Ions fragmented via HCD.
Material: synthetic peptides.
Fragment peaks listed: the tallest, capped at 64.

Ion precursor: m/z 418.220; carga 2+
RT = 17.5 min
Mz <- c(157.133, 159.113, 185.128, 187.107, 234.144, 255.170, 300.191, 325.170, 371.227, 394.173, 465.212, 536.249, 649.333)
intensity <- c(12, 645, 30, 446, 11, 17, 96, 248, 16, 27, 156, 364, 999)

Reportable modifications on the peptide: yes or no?
Yes: carbamidomethylation on C6.

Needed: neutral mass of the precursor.
The value is 834.425 Da, the product of (m/z − 1.00728) and 2.

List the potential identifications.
{"SVLAAC[Carbamidomethyl]SK": "99%"}

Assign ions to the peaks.
234.144 y2, 394.173 y3, 465.212 y4, 536.249 y5, 649.333 y6, 325.170 y6 2+, 187.107 b2, 300.191 b3, 371.227 b4, 159.113 a2, 157.133 LA-CO internal, 185.128 LA internal

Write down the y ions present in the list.
y2, y3, y4, y5 and y6.

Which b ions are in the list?
b2, b3 and b4.